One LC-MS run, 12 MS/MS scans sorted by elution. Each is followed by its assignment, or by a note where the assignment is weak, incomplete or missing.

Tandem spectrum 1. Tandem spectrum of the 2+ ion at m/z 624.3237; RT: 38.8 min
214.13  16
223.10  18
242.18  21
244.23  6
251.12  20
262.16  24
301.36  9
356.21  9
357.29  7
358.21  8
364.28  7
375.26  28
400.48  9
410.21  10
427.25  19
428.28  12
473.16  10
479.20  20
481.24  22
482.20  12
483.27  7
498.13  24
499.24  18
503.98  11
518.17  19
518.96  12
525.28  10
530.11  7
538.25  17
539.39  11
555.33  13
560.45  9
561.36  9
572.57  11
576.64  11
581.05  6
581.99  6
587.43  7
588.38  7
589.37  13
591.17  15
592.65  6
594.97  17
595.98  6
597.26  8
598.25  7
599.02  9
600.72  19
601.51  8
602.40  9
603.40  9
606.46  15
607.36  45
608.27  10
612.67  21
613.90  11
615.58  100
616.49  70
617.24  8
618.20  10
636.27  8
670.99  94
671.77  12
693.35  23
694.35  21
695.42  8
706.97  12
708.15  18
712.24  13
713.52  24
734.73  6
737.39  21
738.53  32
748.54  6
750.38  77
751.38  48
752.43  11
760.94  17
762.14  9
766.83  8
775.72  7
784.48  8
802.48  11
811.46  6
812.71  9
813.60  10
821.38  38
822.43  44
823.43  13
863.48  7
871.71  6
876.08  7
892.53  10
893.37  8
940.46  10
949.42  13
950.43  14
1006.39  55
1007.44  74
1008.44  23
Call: [Carbamidomethyl]-ALGGAAGGYTAGPK
Posterior probability: 0.60
Peak assignments:
a2 214.13
b2 242.18
y2 244.23
b4 356.21
b5 427.25
y5 473.16
b6 498.13
y12++ 503.98
b7 555.33
y13++ 560.45
p-H2O++ 615.58
y6 636.27
y7 693.35
y8 750.38
y8 13C 751.38
y9 821.38
y10 892.53
y11 949.42
y12 1006.39

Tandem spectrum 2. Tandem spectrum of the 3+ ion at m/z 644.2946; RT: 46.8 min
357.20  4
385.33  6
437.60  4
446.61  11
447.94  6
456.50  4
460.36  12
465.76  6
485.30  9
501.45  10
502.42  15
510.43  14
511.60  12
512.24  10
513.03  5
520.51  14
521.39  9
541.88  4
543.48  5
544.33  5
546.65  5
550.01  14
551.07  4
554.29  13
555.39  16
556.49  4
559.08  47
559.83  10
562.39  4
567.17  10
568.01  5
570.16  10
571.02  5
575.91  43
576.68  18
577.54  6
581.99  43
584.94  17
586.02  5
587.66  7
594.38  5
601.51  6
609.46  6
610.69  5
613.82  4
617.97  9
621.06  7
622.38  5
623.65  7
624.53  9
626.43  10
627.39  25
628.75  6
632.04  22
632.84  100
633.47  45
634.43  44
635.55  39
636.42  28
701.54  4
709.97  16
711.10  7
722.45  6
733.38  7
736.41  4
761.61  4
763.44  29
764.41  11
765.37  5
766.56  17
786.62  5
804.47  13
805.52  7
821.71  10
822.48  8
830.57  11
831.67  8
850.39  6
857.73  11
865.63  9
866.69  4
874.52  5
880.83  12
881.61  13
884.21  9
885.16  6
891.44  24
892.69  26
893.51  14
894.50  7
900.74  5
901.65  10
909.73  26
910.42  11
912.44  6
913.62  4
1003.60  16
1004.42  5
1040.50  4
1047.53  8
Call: TKSSDDTSSLSSD[Methyl]SDEKK
Posterior probability: 0.10
Competing matches: TKSSDDTSSLSSDSD[Methyl]EKK (0.10); TKSSDDTSSLSSDSDE[Methyl]KK (0.10); TKSSDDTSSLSSDSDEK[Methyl]K (0.05)
Same sequence; the site is what is uncertain.
Peak assignments (first sequence):
b5-H2O or y4-H2O 501.45
b5-NH3 or y4-NH3 502.42
b11++ or y10++ 555.39
y8 or b9 909.73

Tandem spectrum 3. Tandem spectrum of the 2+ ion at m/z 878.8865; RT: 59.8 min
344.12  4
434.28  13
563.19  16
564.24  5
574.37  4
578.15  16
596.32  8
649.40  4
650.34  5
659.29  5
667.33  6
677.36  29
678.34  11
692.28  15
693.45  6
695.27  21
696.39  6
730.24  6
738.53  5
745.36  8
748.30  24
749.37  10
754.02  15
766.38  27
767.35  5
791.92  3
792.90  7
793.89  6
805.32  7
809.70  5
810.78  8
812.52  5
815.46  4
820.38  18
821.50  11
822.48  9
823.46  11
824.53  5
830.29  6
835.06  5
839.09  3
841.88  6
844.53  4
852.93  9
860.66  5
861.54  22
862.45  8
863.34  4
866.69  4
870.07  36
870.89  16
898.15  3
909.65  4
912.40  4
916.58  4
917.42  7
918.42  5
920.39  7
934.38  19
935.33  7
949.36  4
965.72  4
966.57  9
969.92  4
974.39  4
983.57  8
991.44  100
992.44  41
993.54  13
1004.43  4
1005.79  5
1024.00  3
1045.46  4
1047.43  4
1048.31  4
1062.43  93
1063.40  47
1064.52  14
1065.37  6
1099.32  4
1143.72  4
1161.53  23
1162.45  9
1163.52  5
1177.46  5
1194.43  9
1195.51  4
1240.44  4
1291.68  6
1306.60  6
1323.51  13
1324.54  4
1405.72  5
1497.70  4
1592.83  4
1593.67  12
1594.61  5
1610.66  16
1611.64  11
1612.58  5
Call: SYTDEVAGNQEEC[Propionamide]IK
Posterior probability: 0.90
Intensity explained: 72%; From protein: Proteasome subunit alpha type (A0A8W8JYP9); Organism: Magallana gigas
Peak assignments:
y3 434.28
y4 563.19
y4 13C 564.24
b5-H2O 578.15
b5 596.32
a6 667.33
b6-H2O 677.36
b6-H2O 13C 678.34
y5 692.28
y5 13C 693.45
b6 695.27
b6 13C 696.39
b7-H2O 748.30
b7-H2O 13C 749.37
y13++ 754.02
b7 766.38
b7 13C 767.35
b8-H2O 805.32
y6 820.38
y6 13C 821.50
b8 823.46
b8 13C 824.53
p-H2O++ 870.07
y7-NH3 917.42
y7-NH3 13C 918.42
b9-NH3 920.39
y7 934.38
y7 13C 935.33
y8-NH3 974.39
y8 991.44
y8 13C 992.44
y9-NH3 1045.46
b10-H2O 1047.43
b10-NH3 1048.31
y9 1062.43
y9 13C 1063.40
y10 1161.53
y10 13C 1162.45
b11-NH3 1177.46
b11 1194.43
b11 13C 1195.51
b12 1323.51
b12 13C 1324.54
y12 1405.72
b13 1497.70
b14-NH3 1593.67
b14-NH3 13C 1594.61
b14 1610.66
b14 13C 1611.64

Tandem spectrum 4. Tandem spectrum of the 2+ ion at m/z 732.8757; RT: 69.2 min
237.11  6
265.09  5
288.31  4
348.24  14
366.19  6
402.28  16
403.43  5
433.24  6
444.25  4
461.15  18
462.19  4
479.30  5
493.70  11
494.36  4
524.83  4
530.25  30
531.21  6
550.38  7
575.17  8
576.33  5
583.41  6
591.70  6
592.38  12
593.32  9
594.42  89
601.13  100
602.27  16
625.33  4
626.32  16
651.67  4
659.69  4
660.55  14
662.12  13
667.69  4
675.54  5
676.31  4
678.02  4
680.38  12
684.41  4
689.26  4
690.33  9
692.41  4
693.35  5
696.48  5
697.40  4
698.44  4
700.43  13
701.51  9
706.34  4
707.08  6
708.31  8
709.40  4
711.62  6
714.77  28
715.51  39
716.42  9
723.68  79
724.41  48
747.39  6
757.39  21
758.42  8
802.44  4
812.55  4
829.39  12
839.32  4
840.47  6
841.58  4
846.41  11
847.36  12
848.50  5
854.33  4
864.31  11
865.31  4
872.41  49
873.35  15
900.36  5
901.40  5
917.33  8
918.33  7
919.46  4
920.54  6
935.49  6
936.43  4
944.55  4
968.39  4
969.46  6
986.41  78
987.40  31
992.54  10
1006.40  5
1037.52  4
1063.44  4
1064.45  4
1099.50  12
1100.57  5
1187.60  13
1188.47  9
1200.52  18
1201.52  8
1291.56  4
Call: TYTINN[Deamidated]GVAQNLR
Posterior probability: 0.98
Intensity explained: 54%
Peak assignments:
a2 237.11
b2 265.09
b3-H2O 348.24
b3 366.19
y3 402.28
y3 13C 403.43
b4-H2O 461.15
b4 479.30
y9++ 493.70
y4 530.25
y4 13C 531.21
b5-H2O 575.17
y5 or y11++ 601.13
b6-H2O 690.33
y6 700.43
b6 708.31
b6 13C 709.40
p-H2O++ 723.68
y7 757.39
y7 13C 758.42
b8-H2O 846.41
b8-NH3 847.36
b8-NH3 13C 848.50
b8 864.31
b8 13C 865.31
y8 872.41
y8 13C 873.35
b9-H2O 917.33
b9 935.49
b9 13C 936.43
y9-H2O 968.39
y9-NH3 969.46
y9 986.41
y9 13C 987.40
b10 1063.44
y10 1099.50
y10 13C 1100.57
y11 1200.52
y11 13C 1201.52

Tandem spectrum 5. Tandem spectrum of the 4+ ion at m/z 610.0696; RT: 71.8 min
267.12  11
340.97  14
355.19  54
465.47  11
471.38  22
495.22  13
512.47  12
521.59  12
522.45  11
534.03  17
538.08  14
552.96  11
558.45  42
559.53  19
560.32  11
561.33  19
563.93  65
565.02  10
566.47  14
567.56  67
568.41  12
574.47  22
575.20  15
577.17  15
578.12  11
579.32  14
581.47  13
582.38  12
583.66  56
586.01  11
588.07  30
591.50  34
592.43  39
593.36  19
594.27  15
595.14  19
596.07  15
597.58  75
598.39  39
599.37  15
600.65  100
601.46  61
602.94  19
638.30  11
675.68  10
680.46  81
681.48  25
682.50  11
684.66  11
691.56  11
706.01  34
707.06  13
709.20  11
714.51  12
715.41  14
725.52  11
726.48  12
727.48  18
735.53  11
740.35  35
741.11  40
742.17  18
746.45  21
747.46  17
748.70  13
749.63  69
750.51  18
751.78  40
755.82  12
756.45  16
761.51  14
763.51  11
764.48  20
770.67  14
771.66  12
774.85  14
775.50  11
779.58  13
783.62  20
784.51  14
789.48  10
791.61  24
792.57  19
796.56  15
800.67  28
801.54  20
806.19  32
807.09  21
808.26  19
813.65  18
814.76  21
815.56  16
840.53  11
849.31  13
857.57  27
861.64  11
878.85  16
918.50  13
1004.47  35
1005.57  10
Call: AIHVITEPKEYESMQPIHVSK with an M+1 precursor
Posterior probability: 0.99
Intensity explained: 12%; From protein: Electron transfer flavoprotein subunit beta (A0A8W8L0T9); Organism: Magallana gigas
Peak assignments:
y14+++ 558.45
y6 680.46
y6 13C 681.48
b12++ or y18+++ 706.01
b13++ 749.63
b7 764.48

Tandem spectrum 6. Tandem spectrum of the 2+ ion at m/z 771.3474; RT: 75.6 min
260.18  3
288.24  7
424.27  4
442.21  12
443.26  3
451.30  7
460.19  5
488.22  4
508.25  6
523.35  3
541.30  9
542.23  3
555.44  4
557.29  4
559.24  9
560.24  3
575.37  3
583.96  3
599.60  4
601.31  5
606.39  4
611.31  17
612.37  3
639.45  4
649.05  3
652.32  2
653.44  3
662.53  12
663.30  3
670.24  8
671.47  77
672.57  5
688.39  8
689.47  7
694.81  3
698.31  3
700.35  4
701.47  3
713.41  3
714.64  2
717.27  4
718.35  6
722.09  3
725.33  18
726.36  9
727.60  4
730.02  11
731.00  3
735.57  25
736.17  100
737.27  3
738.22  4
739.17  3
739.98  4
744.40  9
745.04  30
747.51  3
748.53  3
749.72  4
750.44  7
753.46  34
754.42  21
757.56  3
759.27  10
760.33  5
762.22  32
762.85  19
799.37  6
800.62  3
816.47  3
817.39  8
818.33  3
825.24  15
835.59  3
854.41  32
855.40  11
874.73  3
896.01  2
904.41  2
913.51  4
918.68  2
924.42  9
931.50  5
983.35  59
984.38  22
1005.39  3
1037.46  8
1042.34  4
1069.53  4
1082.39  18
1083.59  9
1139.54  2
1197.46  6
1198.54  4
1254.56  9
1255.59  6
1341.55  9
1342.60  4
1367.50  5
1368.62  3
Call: none found

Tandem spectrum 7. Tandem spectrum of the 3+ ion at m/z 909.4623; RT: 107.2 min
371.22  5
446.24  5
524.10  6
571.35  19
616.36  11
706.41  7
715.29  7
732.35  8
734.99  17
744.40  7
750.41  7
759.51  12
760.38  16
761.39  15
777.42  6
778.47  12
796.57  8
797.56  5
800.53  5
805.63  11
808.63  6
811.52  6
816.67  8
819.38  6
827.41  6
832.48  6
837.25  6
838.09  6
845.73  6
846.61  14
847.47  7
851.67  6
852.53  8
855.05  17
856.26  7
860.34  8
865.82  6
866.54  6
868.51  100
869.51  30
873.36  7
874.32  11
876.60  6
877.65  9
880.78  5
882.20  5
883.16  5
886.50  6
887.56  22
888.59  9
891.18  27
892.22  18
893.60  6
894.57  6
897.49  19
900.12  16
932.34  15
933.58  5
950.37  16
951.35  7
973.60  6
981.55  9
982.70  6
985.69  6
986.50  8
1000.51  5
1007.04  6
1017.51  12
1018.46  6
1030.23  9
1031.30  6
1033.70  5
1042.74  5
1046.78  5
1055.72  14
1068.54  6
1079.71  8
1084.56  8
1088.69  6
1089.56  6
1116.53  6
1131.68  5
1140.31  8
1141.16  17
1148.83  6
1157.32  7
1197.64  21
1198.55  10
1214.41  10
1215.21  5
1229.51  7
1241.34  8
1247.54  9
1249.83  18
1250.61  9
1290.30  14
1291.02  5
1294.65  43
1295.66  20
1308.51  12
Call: NLANTQIGDHPTALYVLC[Carbamidomethyl]QGINGQK with an M+1 precursor
Posterior probability: 0.95
Intensity explained: 18%
Peak assignments:
y4 446.24
y6 616.36
y7 744.40
b15-H2O++ 796.57
b15++ 805.63
b16++ 855.05
y16++ 900.12
y9 1017.51
y9 13C 1018.46
y19++ 1042.74
b19++ 1055.72
y10 1116.53
y21++ 1157.32
b22++ 1197.64
y22++ 1214.41
y23++ 1249.83
b24++ 1290.30

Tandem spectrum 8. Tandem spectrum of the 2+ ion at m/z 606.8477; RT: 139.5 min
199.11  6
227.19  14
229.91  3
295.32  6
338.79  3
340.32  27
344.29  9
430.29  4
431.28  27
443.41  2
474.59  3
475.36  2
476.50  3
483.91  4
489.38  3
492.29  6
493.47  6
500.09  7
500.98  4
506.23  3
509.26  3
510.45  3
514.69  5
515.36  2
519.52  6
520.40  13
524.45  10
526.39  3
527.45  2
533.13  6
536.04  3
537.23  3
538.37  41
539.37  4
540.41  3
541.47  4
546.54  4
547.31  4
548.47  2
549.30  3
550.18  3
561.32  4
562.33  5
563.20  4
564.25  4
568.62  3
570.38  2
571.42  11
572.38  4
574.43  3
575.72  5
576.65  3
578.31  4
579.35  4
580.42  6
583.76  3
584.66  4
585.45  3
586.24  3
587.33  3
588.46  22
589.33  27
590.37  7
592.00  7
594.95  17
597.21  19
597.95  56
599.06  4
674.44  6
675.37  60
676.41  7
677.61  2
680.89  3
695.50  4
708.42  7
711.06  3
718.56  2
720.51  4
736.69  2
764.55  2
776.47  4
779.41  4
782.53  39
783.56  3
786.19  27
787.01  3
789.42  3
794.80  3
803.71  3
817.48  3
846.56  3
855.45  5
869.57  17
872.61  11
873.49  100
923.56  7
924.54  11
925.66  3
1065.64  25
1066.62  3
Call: ILIPTPFSPVQ[Deamidated]
Posterior probability: 0.99
Intensity explained: 52%
Peak assignments:
b2 227.19
b3 340.32
y3 344.29
y4 431.28
b5-H2O 520.40
b5 538.37
b5 13C 539.37
y5-NH3 561.32
y5 578.31
p-H2O++ 597.95
y6 675.37
y6 13C 676.41
b7-H2O 764.55
y7 776.47
b7 782.53
b7 13C 783.56
y8-H2O 855.45
b8 869.57
y8 873.49
b10 1065.64
b10 13C 1066.62

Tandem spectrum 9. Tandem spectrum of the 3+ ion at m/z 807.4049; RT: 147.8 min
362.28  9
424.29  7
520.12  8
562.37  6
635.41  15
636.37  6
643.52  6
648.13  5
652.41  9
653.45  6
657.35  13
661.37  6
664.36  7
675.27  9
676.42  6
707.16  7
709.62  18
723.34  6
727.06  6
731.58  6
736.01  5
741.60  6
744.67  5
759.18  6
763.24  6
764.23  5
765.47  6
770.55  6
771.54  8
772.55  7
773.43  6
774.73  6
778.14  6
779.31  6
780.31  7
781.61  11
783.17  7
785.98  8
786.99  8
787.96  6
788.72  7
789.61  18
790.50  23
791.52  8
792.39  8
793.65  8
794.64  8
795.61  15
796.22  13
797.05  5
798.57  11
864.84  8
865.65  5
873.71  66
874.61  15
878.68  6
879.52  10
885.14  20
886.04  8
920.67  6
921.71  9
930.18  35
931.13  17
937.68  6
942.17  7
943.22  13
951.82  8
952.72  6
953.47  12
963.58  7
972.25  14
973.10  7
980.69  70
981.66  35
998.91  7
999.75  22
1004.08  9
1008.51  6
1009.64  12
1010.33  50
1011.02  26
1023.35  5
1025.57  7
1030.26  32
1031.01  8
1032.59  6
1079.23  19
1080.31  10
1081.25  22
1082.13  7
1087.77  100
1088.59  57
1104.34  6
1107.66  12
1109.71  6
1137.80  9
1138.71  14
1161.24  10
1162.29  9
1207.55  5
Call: VFDVTLN[Deamidated]GEHTVVENLDIYNK
Posterior probability: 0.70
Peak assignments:
b3 362.28
y3 424.29
b5 562.37
y5 652.41
b12++ or b6-H2O 657.35
b6 675.27
y6 765.47
b14++ 771.54
b7 790.50
b7 13C 791.52
y15++ 873.71
y7 879.52
b16++ 885.14
y16++ 930.18
y17++ 980.69
y8 1008.51
y18++ 1030.26
y19++ 1087.77
y9 1107.66
b20++ 1137.80
y20++ 1161.24

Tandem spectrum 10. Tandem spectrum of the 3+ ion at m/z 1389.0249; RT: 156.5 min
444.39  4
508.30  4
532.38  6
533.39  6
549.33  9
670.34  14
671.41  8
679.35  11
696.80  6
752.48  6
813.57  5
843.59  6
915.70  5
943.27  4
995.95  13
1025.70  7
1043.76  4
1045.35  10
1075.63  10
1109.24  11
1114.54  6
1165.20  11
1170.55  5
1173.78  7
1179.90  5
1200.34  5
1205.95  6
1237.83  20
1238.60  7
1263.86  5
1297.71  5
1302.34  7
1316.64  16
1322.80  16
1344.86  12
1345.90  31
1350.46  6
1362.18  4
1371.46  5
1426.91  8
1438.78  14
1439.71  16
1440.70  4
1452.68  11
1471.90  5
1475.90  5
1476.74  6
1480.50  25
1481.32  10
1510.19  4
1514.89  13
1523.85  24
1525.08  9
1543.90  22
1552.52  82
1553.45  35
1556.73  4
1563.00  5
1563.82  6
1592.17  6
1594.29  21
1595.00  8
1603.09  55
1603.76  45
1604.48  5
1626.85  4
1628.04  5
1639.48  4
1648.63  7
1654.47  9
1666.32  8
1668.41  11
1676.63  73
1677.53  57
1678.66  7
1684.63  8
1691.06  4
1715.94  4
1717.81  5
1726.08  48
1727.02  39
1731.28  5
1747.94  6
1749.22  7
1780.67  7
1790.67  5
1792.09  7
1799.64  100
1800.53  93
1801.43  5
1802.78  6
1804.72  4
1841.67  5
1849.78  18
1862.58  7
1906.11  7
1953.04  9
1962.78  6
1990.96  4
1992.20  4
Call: SIGPLVFVFTGSGNVSQGAQEVFQ[Deamidated]EFPHEYIEPESLPK
Posterior probability: 0.60
Competing matches: SIGPLVFVFTGSGNVSQ[Deamidated]GAQEVFQEFPHEYIEPESLPK (0.05); SIGPLVFVFTGSGNVSQGAQ[Deamidated]EVFQEFPHEYIEPESLPK (0.05); SIGPLVFVFTGSGNVSQGAQEVFQEFPHEYIEPESLPK with an M+1 precursor (0.05)
Peak assignments (first sequence):
y4 444.39
b6-H2O 549.33
y6 670.34
y6 13C 671.41
b8 813.57
y16++ 995.95
y9 1075.63
y19-H2O++ 1165.20
y22++ 1302.34
y36-H2O+++ or y36-NH3+++ 1316.64
y23++ 1345.90
y12 1438.78
y12 13C 1439.71
y25++ 1452.68
b15 1475.90
y26++ 1480.50
y28-H2O++ 1543.90
y28++ 1552.52
b16 1563.00
b16 13C 1563.82
y29-H2O++ 1594.29
y29++ 1603.09
y30++ 1676.63
b17 1691.06
y31++ 1726.08
b18 1747.94
y32++ 1799.64
y33++ 1849.78
y34++ 1906.11
y16 1990.96

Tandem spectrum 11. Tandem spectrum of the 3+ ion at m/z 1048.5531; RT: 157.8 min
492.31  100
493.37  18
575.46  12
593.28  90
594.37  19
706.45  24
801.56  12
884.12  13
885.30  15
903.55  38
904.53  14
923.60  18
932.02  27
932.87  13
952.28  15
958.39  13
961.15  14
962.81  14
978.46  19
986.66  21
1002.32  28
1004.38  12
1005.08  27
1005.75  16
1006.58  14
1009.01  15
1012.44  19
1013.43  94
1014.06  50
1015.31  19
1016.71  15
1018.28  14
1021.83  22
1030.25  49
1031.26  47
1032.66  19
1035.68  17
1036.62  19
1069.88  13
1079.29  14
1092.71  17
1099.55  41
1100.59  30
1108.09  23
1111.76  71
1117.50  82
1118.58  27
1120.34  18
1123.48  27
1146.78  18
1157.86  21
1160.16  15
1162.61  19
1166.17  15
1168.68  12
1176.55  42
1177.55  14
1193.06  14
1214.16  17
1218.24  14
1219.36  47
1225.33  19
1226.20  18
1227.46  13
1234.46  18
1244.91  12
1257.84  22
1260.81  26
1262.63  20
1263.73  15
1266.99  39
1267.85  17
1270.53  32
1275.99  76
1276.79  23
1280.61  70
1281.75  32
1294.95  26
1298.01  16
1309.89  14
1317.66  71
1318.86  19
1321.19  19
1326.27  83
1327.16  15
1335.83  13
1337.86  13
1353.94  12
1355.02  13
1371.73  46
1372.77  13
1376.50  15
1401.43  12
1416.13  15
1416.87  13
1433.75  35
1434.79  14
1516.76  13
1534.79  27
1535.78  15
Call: TFEQVANITLYPELFSLENNLLTPTFK with an M+1 precursor
Posterior probability: 0.90
Intensity explained: 40%
Peak assignments:
y4 492.31
y4 13C 493.37
y5 593.28
y5 13C 594.37
y6 706.45
b15++ 884.12
b8 903.55
b8 13C 904.53
y16++ 932.02
b9 1004.38
y17++ 1013.43
b10-H2O 1099.55
b10-H2O 13C 1100.59
b10 1117.50
b10 13C 1118.58
b20++ 1162.61
y10 1176.55
y10 13C 1177.55
b21++ 1219.36
b11-H2O 1262.63
b11-H2O 13C 1263.73
b22++ 1275.99
b11 1280.61
b11 13C 1281.75
b23++ 1326.27

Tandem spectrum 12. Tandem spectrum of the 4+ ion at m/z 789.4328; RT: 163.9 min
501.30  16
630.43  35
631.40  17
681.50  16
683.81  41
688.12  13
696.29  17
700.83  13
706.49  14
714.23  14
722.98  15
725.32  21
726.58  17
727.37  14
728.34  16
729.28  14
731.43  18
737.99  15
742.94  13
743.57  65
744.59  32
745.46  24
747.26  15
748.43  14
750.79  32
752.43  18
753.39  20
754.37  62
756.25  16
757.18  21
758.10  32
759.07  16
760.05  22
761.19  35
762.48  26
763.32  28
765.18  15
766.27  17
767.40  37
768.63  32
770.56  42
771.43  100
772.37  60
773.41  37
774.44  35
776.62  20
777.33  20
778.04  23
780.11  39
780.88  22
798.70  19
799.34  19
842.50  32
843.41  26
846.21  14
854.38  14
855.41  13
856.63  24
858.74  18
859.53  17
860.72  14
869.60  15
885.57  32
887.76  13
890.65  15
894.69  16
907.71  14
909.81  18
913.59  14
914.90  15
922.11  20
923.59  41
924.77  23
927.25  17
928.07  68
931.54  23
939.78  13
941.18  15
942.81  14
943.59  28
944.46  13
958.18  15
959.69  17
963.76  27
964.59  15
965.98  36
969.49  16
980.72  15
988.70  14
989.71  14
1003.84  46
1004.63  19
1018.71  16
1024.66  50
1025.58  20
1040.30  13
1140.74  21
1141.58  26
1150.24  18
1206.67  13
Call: DVLQITPHEIKDTLIEMAYSLIEAGLIK with an M+1 precursor
Posterior probability: 0.90
Intensity explained: 21%
Peak assignments:
y5 501.30
y6 630.43
y6 13C 631.40
y7 743.57
y7 13C 744.59
y20+++ 750.79
b7 767.40
b22+++ 842.50
y8 856.63
b16++ 923.59
b25+++ 928.07
y9 943.59
y9 13C 944.46
b18++ 1024.66

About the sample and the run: The sample material stems from Magallana gigas. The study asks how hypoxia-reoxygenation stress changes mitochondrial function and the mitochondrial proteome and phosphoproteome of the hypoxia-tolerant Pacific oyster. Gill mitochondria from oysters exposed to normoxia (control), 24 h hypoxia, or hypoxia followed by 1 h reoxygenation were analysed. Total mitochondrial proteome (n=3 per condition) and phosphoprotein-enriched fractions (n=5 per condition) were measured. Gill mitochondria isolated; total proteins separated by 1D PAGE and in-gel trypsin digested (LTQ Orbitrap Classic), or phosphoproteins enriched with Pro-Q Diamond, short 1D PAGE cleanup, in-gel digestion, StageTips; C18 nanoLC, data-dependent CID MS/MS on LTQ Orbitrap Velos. Experimental condition: material: gill mitochondria; extract: phosphoprotein-enriched mitochondrial proteins. Protein digestion was performed with trypsin. Peptide fragmentation: CID. Fragment tolerance: 0.5 m/z.